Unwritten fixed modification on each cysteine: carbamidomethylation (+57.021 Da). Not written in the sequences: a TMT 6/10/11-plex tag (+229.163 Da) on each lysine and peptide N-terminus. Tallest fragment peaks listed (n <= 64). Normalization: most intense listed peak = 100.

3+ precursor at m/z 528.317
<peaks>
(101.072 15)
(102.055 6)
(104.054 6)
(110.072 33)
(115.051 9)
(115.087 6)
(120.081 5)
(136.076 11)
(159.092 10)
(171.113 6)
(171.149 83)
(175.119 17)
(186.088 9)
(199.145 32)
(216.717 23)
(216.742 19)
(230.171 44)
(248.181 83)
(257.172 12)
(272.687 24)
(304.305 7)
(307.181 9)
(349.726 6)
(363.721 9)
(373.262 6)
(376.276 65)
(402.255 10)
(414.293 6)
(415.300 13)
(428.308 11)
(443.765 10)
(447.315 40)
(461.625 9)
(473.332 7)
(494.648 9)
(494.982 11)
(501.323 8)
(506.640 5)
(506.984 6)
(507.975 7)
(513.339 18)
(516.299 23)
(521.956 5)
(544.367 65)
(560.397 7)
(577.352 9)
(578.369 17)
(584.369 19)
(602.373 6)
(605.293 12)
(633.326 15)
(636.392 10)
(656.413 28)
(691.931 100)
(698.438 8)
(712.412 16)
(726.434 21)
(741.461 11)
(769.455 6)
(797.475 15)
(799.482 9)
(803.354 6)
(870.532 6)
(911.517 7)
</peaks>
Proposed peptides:
1) TQGPLAGGQPAK - 0.99
Modified residues: only the fixed ones; Cleavages seen: 7 of 11; Organism: Rattus norvegicus; Neutral mass: 1581.929 Da
Peak labels: 101.07 -> imm Q | 186.09 -> AGG internal | 230.17 -> cleaved tag | 272.69 -> y3 2+ | 376.28 -> y1 | 447.32 -> y2 | 516.30 -> b3 | 544.37 -> y3 | 698.44 -> a5 | 726.43 -> b5 | 797.48 -> b6 | 911.52 -> b8

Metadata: Sample species: Rattus norvegicus. Experimental condition: material: adenohypophysis; multiplexed conditions: negative control and GnRH (gonadorelin) treated. Enzymatic digestion was performed using trypsin. Instrument used: Q Exactive HF. Fragmentation used: HCD.